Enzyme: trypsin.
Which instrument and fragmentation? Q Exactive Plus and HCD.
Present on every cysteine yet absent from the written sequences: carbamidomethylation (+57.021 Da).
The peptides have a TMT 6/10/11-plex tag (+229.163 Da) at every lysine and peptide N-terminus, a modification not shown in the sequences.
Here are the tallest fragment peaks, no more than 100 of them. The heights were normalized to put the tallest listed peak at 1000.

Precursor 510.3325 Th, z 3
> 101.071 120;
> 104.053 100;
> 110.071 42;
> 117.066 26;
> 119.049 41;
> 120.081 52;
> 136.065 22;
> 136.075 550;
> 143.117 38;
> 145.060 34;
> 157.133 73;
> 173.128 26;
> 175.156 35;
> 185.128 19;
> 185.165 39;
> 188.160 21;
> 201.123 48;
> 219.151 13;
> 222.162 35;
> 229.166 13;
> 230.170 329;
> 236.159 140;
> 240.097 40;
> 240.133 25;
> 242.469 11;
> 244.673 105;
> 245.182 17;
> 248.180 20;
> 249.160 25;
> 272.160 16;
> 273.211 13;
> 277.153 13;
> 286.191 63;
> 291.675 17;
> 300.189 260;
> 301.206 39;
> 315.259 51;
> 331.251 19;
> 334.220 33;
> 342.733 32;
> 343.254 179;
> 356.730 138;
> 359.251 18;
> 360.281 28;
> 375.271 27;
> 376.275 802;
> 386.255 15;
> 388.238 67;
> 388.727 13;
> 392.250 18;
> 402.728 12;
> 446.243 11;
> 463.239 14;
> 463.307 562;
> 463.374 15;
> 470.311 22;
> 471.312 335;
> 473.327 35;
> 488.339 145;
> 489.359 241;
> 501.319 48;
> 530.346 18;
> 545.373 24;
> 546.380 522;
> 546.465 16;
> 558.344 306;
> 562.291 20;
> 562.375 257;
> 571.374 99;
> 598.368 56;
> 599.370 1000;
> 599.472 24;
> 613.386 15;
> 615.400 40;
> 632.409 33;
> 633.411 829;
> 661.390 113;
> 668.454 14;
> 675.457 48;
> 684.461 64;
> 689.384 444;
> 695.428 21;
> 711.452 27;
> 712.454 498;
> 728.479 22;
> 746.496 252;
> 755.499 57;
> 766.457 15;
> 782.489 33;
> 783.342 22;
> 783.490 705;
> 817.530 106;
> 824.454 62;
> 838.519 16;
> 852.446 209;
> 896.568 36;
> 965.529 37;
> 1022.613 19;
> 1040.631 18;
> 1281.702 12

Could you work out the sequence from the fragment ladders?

With m/z 510.3325 and charge 3+, the precursor has a neutral mass of 1527.976 Da.

y ladder as read from the C-terminus, with water plus a proton (19.018) as the base:
y1 376.275: +357.257 = K(+229.16)
y2 489.359: +113.084 = L/I
y3 546.380: +57.021 = G
y4 633.411: +87.031 = S
y5 746.496: +113.085 = L/I
y6 817.530: +71.034 = A
From: last y ion; to: whole peptide (MH+); difference: 711.45 = a gap that this step does not resolve

Start at 1.007 (a proton) and follow the b series from the N-terminus:
b1 343.254: +342.247 = L/I with the terminal +229.16
b2 471.312: +128.058 = Q
b3 599.370: +128.058 = Q
b4 712.454: +113.084 = L/I
b5 783.490: +71.036 = A
b6 896.568: +113.078 = L/I
b8 1040.631: +144.063 = a gap (could be G + S, in either order)
Last b ion to MH+ minus water: 470.34 = a gap (could be K(+229.16) + L/I, in either order)

Matched to IQQLAISGLK, 1527.975 Da calc. These steps cannot tell L from I.

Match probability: 99%
Ions assigned:
imm Q: 101.07
int SG-CO: 117.07
int SG: 145.06
int LA-CO: 157.13
int IS-CO: 173.13
int LA: 185.13
int IS: 201.12
cleaved tag: 230.17
y2++: 245.18
int AIS: 272.16
a1: 315.26
b1: 343.25
y1-NH3: 359.25
y1: 376.28
b2: 471.31
y2: 489.36
y3: 546.38
a3: 571.37
b3: 599.37
y4-H2O: 615.40
y4: 633.41
a4: 684.46
b4-NH3: 695.43
b4: 712.45
y5-H2O: 728.48
y5: 746.50
a5: 755.50
b5-NH3: 766.46
b5: 783.49
y6: 817.53
b6: 896.57
b8-H2O: 1022.61
b8: 1040.63